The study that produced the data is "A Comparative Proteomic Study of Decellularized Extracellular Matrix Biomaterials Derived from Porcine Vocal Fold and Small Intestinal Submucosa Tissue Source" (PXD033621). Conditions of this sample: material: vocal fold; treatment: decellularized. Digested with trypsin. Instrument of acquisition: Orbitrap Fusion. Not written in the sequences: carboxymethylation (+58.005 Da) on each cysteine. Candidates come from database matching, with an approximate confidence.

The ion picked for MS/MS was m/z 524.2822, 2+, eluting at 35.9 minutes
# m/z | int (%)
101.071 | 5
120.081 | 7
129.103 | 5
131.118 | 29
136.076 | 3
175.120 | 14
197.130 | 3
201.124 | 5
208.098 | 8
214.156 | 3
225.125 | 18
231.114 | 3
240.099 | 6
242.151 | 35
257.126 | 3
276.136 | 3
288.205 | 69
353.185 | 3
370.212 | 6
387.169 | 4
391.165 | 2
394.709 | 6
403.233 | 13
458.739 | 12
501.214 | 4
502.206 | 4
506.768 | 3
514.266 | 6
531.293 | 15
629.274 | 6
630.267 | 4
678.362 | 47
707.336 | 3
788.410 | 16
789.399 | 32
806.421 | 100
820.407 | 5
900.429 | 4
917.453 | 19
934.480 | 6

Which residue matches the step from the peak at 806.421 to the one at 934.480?
The gap amounts to 128.059; the matching residue is glutamine (Q) at residue mass 128.059.

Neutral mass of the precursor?
1046.550 Da, which is the difference m/z − 1.00728 multiplied by 2.

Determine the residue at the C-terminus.
Arginine, symbol R.

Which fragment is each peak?
175.120 → y1
288.205 → y2
403.233 → y3
531.293 → y4
678.362 → y5
806.421 → y6
934.480 → y7
242.151 → b2
370.212 → b3
514.266 → y4-NH3
788.410 → y6-H2O
789.399 → y6-NH3
394.709 → y6-H2O(2+)
917.453 → y7-NH3
458.739 → y7-H2O(2+)
225.125 → b2-NH3
353.185 → b3-NH3
214.156 → a2
257.126 → int QQ
276.136 → int QF
391.165 → int FQD
101.071 → Imm-Q
120.081 → Imm-F

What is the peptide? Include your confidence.
#1 LQQFQDLR, probability 99%

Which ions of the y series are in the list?
y1, y2, y3, y4, y5, y6 and y7.